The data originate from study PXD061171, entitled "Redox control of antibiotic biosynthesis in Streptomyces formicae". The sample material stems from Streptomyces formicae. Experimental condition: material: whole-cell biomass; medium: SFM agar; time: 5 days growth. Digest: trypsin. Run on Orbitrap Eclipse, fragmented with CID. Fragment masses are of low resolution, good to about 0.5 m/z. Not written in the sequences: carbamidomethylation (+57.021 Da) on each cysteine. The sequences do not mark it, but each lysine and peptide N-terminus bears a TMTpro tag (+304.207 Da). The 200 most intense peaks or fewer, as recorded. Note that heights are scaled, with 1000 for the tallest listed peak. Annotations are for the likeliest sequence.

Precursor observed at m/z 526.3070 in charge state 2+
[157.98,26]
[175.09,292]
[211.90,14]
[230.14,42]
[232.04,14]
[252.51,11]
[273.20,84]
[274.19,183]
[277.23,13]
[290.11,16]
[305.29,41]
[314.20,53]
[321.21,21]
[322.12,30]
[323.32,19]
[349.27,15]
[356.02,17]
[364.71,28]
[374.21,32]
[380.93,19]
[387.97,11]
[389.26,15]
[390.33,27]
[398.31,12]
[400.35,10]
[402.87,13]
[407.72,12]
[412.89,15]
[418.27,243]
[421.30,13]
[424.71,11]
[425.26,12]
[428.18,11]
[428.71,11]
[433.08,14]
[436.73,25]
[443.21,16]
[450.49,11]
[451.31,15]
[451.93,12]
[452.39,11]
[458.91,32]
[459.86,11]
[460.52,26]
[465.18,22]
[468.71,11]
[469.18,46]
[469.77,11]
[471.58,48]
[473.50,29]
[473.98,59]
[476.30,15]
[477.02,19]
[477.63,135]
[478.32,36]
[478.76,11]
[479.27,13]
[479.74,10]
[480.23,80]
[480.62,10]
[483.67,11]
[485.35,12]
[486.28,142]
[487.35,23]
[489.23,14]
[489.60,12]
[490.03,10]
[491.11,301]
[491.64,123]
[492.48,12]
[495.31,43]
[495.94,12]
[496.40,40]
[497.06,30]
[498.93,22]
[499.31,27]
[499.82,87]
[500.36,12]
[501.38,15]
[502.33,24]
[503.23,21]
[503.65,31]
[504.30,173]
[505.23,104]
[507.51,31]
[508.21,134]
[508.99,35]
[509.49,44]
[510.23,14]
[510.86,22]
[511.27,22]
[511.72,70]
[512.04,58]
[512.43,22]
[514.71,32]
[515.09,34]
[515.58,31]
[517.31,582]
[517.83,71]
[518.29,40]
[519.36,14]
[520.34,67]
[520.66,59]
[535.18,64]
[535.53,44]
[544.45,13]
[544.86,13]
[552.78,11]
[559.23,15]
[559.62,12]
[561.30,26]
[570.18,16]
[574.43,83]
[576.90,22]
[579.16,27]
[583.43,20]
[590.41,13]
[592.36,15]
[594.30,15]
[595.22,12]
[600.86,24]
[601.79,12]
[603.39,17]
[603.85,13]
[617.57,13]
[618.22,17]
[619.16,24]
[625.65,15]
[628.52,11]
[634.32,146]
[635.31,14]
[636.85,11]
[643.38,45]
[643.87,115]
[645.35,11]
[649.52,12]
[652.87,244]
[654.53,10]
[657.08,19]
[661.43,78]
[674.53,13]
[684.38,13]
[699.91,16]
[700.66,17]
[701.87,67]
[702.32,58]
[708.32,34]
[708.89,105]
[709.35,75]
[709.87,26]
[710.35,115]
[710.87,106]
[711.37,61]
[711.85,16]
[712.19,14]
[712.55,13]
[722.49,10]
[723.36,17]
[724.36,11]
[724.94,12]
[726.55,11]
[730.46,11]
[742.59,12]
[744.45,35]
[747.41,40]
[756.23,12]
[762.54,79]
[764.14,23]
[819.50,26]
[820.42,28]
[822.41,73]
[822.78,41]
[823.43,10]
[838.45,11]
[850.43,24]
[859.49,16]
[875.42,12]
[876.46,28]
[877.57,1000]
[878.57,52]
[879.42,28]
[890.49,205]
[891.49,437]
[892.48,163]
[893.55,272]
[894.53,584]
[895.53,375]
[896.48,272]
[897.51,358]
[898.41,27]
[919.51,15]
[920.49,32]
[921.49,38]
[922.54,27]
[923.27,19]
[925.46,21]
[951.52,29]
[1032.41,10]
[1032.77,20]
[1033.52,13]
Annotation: y1 +R at 175.09; y5 at 535.18; y6 +V at 634.32; b1 +L at 418.27; b3 +VG at 574.43; b4 +S at 661.43; b5 +T at 762.54; b6 +D at 877.57; y2-NH3 at 273.20; b2-H2O at 499.31; b4-H2O at 643.38; b5-H2O at 744.45; a1 at 390.33; y6 M+1 at 635.31; b6 M+1 at 878.57
Top hit: LVGSTDR
Match probability: 0.98
Other possibilities: none
Modified residues: only the fixed ones | Theoretical neutral mass: 1050.5994 Da | Cleavages seen: 6 of 6 | Protein: Putative DNA-binding protein (KY5_5984c, A0A291QHC9) | Protein positions: 330-336 | Protein's organism: Streptomyces formicae | Precursor neutral mass: 1050.599 Da | Order not fixed by the main ion series: none